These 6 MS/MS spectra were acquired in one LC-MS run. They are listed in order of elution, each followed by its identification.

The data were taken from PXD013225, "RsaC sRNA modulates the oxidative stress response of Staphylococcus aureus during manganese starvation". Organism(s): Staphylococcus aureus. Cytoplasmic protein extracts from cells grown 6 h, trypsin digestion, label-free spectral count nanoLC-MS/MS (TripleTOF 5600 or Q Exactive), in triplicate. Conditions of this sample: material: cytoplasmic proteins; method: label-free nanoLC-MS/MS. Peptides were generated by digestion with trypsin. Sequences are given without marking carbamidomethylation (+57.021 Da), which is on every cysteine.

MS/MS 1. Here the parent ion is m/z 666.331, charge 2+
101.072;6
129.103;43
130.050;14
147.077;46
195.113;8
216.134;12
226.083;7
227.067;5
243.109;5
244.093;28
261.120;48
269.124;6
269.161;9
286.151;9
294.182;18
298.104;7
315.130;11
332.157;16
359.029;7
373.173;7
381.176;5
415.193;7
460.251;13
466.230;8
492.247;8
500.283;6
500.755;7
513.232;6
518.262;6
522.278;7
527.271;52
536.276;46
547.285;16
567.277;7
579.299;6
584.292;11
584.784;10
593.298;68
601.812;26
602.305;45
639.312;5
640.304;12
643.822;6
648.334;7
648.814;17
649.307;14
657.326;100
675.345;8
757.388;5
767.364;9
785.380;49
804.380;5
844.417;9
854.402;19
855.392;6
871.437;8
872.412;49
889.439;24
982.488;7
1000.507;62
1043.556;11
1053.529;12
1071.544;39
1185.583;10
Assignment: EREIEQSKANQ
Confidence: almost certain, 99%
Elemental formula: C53H90N18O22
Calculated monoisotopic mass: 1330.6477 Da
Protein's organism: Staphylococcus aureus
Peak assignments: 101.072 [immonium Q]; 130.050 [y1-17]; 147.077 [y1]; 216.134 [int(SK)]; 243.109 [y2-18]; 244.093 [y2-17]; 261.120 [y2]; 269.124 [b2-17]; 286.151 [b2]; 315.130 [y3-17]; 332.157 [y3]; 415.193 [b3]; 460.251 [y4]; 492.247 [b8-17(2+)]; 500.755 [b8(2+)]; 527.271 [b9-18(2+)]; 536.276 [b9(2+)]; 547.285 [y5]; 584.292 [b10-18(2+)]; 584.784 [b10-17(2+)]; 593.298 [b10(2+)]; 601.812 [y10(2+)]; 639.312 [b5-18]; 657.326 [b5]; 675.345 [y6]; 757.388 [a6]; 767.364 [b6-18]; 785.380 [b6]; 804.380 [y7]; 844.417 [a7]; 854.402 [b7-18]; 855.392 [b7-17]; 872.412 [b7]; 982.488 [b8-18]; 1000.507 [b8]; 1043.556 [a9]; 1053.529 [b9-18]; 1071.544 [b9]; 1185.583 [b10]

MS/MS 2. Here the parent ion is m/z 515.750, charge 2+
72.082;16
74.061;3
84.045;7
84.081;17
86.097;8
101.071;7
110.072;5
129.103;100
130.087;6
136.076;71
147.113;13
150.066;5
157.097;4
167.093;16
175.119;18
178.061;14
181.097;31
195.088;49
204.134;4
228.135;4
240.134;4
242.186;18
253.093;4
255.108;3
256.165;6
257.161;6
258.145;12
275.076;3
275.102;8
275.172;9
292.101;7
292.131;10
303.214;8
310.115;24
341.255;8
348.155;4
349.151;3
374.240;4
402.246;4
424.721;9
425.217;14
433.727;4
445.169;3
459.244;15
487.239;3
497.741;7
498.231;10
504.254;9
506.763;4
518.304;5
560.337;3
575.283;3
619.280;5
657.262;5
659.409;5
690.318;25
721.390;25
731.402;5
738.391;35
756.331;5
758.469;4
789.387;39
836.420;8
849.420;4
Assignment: GHDPSYVQK
Confidence: almost certain, 99%
Elemental formula: C45H67N13O15
Calculated monoisotopic mass: 1029.4880 Da
Peak assignments: 72.082 [immonium V]; 84.045 [immonium Q-17]; 84.081 [immonium K-17]; 101.071 [immonium Q]; 110.072 [immonium H]; 129.103 [y1-18]; 130.087 [y1-17]; 136.076 [immonium Y]; 147.113 [y1]; 167.093 [a2]; 195.088 [b2]; 257.161 [y2-18]; 258.145 [y2-17]; 275.172 [y2]; 292.101 [b3-18]; 310.115 [b3]; 348.155 [int(PSY)]; 374.240 [y3]; 487.239 [y8(2+)]; 575.283 [int(PSYVQ)]; 657.262 [b6]; 721.390 [y6]; 756.331 [b7]; 836.420 [y7]
Likely also present: LKVADNSGAR, 2+, precursor 515.78. Ions: 175.119 [y1]; 242.186 [b2]; 341.255 [b3]; 504.254 [y5]; 619.280 [y6]; 690.318 [y7]; 789.387 [y8]

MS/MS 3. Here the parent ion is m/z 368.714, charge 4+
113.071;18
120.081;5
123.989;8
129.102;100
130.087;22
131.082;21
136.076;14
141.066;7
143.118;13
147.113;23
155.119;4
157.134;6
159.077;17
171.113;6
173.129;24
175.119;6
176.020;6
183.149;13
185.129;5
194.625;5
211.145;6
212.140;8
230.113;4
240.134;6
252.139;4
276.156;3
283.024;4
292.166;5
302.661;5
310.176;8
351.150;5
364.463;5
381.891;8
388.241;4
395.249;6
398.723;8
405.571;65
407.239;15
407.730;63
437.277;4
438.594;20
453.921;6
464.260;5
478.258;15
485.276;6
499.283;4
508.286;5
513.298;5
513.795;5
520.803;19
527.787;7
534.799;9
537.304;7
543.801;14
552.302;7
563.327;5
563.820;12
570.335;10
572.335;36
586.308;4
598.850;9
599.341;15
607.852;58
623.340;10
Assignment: GTVATGRVERGQIK
Confidence: highly likely, 90%
Elemental formula: C61H110N22O20
Calculated monoisotopic mass: 1470.8267 Da
Protein's organism: Staphylococcus aureus
Peak assignments: 129.102 [y1-18]; 130.087 [y1-17]; 131.082 [a2]; 141.066 [b2-18]; 147.113 [y1]; 159.077 [b2]; 230.113 [int(ATG)]; 240.134 [b3-18]; 381.891 [y10(3+)]; 405.571 [y11(3+)]; 438.594 [y12(3+)]; 513.298 [y9-17(2+)]; 513.795 [y9-17(2+) 13C]; 563.327 [y10-18(2+)]; 563.820 [y10-17(2+)]; 572.335 [y10(2+)]; 598.850 [y11-18(2+)]; 599.341 [y11-17(2+)]; 607.852 [y11(2+)]

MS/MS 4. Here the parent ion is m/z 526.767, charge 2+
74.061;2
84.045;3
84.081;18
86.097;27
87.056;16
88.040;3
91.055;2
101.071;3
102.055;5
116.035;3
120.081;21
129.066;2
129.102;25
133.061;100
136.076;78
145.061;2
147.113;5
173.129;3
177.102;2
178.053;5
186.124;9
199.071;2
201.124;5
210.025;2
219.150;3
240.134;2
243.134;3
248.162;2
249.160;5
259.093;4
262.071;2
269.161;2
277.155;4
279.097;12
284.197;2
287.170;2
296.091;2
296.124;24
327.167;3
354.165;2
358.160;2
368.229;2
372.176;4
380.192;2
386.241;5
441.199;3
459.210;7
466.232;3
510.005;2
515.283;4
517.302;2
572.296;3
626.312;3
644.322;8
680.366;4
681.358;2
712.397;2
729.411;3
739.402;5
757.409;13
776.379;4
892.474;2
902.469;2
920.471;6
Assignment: GKTVEELYN
Confidence: almost certain, 99%
Elemental formula: C46H73N11O17
Calculated monoisotopic mass: 1051.5186 Da
Protein's organism: Staphylococcus aureus
Peak assignments: 74.061 [immonium T]; 84.045 [immonium E-18]; 84.081 [immonium K-17]; 86.097 [immonium L/I]; 87.056 [immonium N]; 102.055 [immonium E]; 116.035 [y1-17]; 133.061 [y1]; 136.076 [immonium Y]; 173.129 [int(TV-28)]; 186.124 [b2]; 201.124 [int(TV)]; 243.134 [int(EL)]; 249.160 [int(LY-28)]; 259.093 [int(EE)]; 269.161 [b3-18]; 277.155 [int(LY)]; 279.097 [y2-17]; 287.170 [b3]; 296.124 [y2]; 354.165 [int(EEL-18)]; 358.160 [int(VEE)]; 368.229 [b4-18]; 372.176 [int(EEL)]; 386.241 [b4]; 459.210 [int(TVEE)]; 515.283 [b5]; 626.312 [b6-18]; 644.322 [b6]; 729.411 [a7]; 739.402 [b7-18]; 757.409 [b7]; 892.474 [a8]; 902.469 [b8-18]; 920.471 [b8]

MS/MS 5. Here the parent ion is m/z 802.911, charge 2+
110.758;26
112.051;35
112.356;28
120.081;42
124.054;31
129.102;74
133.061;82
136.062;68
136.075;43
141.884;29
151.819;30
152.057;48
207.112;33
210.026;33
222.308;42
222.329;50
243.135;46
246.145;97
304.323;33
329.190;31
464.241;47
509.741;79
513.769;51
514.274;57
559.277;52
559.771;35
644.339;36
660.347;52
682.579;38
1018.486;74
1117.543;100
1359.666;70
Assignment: QLRPYEACVIELN
Confidence: highly likely, 90%
Elemental formula: C70H113N19O22S
Calculated monoisotopic mass: 1603.8028 Da
Peak assignments: 133.061 [y1]; 136.075 [immonium Y]; 246.145 [y2]; 509.741 [b8(2+)]; 559.277 [b9(2+)]; 1018.486 [b8]; 1117.543 [b9]; 1359.666 [b11]

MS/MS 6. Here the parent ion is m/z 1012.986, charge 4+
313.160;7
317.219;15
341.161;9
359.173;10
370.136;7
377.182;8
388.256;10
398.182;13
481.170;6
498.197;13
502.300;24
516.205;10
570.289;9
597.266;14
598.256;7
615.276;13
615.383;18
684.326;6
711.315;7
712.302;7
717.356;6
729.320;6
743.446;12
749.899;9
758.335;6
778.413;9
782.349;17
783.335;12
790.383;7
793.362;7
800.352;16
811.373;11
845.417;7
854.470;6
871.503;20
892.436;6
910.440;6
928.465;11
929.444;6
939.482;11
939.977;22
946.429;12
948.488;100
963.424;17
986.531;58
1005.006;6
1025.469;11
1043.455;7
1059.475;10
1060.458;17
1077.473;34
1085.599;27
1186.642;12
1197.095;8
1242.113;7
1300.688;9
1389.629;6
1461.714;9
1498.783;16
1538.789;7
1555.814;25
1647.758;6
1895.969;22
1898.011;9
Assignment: ESNGQVNAYNPSGASGLFQTMPGWGPTNTVDQQINAAVK
Confidence: almost certain, 99%
Elemental formula: C174H266N50O60S
Calculated monoisotopic mass: 4047.9021 Da
Peak assignments: 317.219 [y3]; 341.161 [int(PGW)]; 359.173 [int(FQT-18)]; 370.136 [b4-18]; 377.182 [int(FQT)]; 388.256 [y4]; 398.182 [int(PGWG)]; 498.197 [b5-18]; 502.300 [y5]; 516.205 [b5]; 597.266 [b6-18]; 598.256 [b6-17]; 615.276 [b6]; 615.383 [y6]; 711.315 [b7-18]; 712.302 [b7-17]; 729.320 [b7]; 743.446 [y7]; 749.899 [y14(2+)]; 778.413 [y15(2+)]; 782.349 [b8-18]; 783.335 [b8-17]; 800.352 [b8]; 854.470 [y8-17]; 871.503 [y8]; 939.482 [y18-18(2+)]; 939.977 [y18-17(2+)]; 948.488 [y18(2+)]; 963.424 [b9]; 986.531 [y9]; 1005.006 [y19-18(2+)]; 1077.473 [b10]; 1085.599 [y10]; 1186.642 [y11]; 1300.688 [y12]; 1498.783 [y14]; 1538.789 [y15-17]; 1555.814 [y15]; 1895.969 [y18]